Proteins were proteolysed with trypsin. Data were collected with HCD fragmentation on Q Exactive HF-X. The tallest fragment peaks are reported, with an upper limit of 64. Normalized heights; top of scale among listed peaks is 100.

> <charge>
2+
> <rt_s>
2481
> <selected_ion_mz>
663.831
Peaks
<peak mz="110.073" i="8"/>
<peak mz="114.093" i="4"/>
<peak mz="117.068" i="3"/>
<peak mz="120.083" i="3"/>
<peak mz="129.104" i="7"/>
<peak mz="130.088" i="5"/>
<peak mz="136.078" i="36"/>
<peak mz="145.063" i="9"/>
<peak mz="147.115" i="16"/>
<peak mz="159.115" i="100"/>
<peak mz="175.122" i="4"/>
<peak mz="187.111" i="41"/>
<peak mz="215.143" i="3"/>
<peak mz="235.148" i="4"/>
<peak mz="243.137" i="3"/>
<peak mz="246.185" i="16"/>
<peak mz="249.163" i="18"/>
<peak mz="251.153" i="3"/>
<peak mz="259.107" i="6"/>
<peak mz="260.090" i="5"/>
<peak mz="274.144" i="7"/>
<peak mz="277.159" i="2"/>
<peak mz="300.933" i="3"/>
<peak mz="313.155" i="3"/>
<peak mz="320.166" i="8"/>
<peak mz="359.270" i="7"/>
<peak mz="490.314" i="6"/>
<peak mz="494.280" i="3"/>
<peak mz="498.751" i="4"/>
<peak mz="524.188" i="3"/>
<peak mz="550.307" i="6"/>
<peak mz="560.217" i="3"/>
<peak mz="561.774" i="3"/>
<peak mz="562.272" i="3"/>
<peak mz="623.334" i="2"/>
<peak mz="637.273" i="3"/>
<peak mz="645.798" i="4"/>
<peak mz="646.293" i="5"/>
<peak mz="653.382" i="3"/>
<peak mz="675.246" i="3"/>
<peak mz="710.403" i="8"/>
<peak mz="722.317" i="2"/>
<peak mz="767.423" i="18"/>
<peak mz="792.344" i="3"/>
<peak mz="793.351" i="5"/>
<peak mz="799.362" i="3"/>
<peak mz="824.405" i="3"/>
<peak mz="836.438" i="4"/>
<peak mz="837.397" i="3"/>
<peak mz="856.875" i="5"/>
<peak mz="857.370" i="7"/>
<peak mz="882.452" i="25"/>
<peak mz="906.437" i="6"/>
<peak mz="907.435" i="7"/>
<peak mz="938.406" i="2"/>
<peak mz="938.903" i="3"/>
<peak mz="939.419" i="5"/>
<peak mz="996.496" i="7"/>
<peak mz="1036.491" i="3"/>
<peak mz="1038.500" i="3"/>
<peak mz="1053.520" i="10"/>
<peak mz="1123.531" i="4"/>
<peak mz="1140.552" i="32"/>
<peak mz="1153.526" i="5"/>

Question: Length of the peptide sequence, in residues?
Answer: It contains 13 residues.

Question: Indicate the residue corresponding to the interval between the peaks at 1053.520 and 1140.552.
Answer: A difference of 87.032 is observed; it matches serine (S), residue mass 87.032.

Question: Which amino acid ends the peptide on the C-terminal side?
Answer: Lysine (K).

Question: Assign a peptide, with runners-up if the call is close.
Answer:
- SVSGNN[Deamidated]GGYMIVK | confident, 99%

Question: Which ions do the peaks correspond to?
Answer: 117.068 [int. SG-CO]; 129.104 [y1-H2O]; 130.088 [y1-NH3]; 136.078 [Imm-Y]; 145.063 [int. SG]; 147.115 [y1]; 159.115 [a2]; 187.111 [b2]; 246.185 [y2]; 259.107 [int. SGN]; 274.144 [b3]; 313.155 [b4-H2O]; 359.270 [y3]; 490.314 [y4]; 498.751 [y9^2+]; 561.774 [y11-H2O^2+]; 562.272 [y11-NH3^2+]; 653.382 [y5]; 710.403 [y6]; 767.423 [y7]; 882.452 [y8]; 996.496 [y9]; 1036.491 [y10-NH3]; 1053.520 [y10]; 1123.531 [y11-NH3]; 1140.552 [y11]